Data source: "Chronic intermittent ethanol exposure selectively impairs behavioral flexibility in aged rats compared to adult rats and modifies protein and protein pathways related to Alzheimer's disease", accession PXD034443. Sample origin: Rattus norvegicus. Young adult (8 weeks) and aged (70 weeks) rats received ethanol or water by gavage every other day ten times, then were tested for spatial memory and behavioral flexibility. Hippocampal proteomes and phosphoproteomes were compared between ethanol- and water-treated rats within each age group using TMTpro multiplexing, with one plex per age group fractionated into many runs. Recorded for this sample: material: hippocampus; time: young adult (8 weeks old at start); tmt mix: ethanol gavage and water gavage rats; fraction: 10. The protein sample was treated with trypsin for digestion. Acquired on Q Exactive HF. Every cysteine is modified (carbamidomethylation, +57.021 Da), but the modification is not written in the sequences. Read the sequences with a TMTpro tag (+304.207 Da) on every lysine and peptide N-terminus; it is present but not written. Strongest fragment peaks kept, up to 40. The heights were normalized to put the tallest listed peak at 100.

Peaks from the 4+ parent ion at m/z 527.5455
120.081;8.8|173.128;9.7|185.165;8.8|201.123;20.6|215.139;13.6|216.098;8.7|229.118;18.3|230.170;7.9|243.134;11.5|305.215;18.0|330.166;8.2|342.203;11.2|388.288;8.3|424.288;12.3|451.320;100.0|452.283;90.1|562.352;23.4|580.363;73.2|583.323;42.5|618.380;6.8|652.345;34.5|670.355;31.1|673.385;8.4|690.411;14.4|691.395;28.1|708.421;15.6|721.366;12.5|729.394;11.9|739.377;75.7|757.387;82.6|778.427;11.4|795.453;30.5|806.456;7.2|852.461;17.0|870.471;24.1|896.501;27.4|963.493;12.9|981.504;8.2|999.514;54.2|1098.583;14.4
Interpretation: FMSSIEVITSQEK
Estimated confidence: very strong, 99%
Mods: only the fixed ones | Elemental formula: C81[13C]14H157N17[15N]4O29S | Mass error: +0.1 ppm | Matched intensity: 93% | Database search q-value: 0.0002 | Organism: Rattus norvegicus | Measured neutral mass: 2106.153 Da | Residues the ladder does not order: none
Identified fragments:
120.081: immonium F
173.128: internal SI-28
201.123: internal SI
215.139: internal IT
216.098: internal SQ
229.118: internal EV
243.134: internal IE
305.215: whole tag
330.166: internal SIE
342.203: internal IEV
424.288: a1
451.320: y1
452.283: b1
562.352: y2-18
580.363: y2
583.323: b2
652.345: b3-18
670.355: b3
690.411: y3-18
691.395: y3-17
708.421: y3
729.394: a4
739.377: b4-18
757.387: b4
778.427: y4-17
795.453: y4
852.461: b5-18
870.471: b5
896.501: y5
981.504: b6-18
999.514: b6
1098.583: b7